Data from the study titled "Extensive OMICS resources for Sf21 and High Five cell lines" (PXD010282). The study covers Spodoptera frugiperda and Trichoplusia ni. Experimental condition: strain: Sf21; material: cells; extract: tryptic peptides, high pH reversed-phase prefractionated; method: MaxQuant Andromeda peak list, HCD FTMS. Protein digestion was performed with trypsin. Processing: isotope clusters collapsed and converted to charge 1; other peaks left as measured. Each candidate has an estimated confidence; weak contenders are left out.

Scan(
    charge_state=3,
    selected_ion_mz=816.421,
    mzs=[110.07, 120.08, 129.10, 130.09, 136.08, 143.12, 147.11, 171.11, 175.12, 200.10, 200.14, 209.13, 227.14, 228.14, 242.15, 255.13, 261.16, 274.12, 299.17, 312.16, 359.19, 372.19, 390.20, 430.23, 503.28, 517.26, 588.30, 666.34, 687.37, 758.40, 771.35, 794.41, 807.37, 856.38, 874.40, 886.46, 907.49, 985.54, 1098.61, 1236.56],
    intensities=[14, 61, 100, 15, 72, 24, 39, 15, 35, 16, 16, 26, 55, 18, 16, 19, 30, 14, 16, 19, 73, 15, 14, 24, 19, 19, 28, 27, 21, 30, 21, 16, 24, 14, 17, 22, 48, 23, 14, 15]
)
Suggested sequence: DDAKPPYSYAQLIVQAVASAPDK
Estimated confidence: 99%
Elemental formula: C110H171N27O36
Calculated mass: 2446.2380 Da
Explained intensity: 50%
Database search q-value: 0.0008
Observed mass: 2446.241 Da
Order not fixed by the main ion series: D1-S8, Y9-Q11, P21-D22
Identified fragments: y1-H2O (129.10) | y1-NH3 (130.09) | imm(Y) (136.08) | y1 (147.11) | internal AVA (242.15) | internal VQA (299.17) | y3 (359.19) | y4 (430.23) | y5 (517.26) | y6 (588.30) | y7 (687.37) | y8 (758.40) | b8-H2O (856.38) | b8 (874.40) | y9 (886.46) | y10 (985.54) | y11 (1098.61) | b11 (1236.56)